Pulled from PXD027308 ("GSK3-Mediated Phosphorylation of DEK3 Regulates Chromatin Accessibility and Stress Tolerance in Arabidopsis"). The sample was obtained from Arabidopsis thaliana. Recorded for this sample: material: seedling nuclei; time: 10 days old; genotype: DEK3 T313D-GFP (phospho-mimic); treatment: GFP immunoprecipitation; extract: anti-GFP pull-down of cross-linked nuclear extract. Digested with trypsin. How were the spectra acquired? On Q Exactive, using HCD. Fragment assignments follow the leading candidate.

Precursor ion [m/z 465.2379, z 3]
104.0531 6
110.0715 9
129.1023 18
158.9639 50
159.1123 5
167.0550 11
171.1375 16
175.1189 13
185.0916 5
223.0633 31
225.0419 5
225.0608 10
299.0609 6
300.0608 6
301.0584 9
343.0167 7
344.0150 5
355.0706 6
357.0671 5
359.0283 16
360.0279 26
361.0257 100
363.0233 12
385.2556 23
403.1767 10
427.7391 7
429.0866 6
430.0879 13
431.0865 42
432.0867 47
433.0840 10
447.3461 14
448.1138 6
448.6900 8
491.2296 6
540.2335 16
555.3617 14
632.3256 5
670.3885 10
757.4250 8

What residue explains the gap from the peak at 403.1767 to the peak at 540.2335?
Here the gap is 137.0568, a match for histidine (H) with its residue mass of 137.0589.

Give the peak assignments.
175.1189 y1 +R; 385.2556 y3 +PL; 555.3617 y5 +GI; 670.3885 y6 +D; 757.4250 y7 +S; 427.7391 y8^2 +P; 403.1767 b3 +MDR; 540.2335 b4 +H; 448.6900 b8^2; 104.0531 imm(M); 110.0715 imm(H)

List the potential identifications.
  MDRHPSDGIPLR 99%